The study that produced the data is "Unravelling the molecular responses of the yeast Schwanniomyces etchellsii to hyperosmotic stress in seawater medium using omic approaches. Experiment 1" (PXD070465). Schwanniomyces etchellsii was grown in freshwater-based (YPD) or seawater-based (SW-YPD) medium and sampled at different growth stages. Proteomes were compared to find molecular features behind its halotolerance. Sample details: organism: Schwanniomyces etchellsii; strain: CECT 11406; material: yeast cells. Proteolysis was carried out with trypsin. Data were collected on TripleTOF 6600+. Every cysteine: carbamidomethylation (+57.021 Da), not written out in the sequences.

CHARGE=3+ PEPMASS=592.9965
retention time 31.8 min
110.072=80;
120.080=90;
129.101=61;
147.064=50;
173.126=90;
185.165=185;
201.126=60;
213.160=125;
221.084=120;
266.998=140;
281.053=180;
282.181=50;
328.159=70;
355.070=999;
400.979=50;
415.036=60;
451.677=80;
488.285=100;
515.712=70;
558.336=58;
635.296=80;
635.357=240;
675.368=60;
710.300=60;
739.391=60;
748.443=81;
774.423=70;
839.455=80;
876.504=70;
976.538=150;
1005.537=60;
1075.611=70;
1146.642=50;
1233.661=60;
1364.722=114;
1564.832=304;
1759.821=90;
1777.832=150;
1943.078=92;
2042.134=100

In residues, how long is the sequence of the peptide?
Residues: 17.

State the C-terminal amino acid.
Lysine, i.e. K.

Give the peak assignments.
[(675.368, "y6"), (976.538, "y9 +LST"), (1075.611, "y10 +V"), (1146.642, "y11 +A"), (1233.661, "y12 +S"), (1364.722, "y13 +M"), (739.391, "y14 2+ +I"), (1564.832, "y15 +S"), (839.455, "y16 2+ +L"), (213.160, "b2 +VL"), (282.181, "b3-H2O"), (185.165, "a2")]

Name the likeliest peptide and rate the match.
* VLSIMSAVLSTGLDDKK | firm, 99%

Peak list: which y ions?
y6, y9, y10, y11, y12, y13, y14, y15 and y16.

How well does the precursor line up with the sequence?
The expected m/z is 592.9974, making the error -1.5 ppm.

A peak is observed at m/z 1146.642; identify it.
mz=1146.642; ion=y11; description=the last 11 residues (AVLSTGLDDKK), charge 1+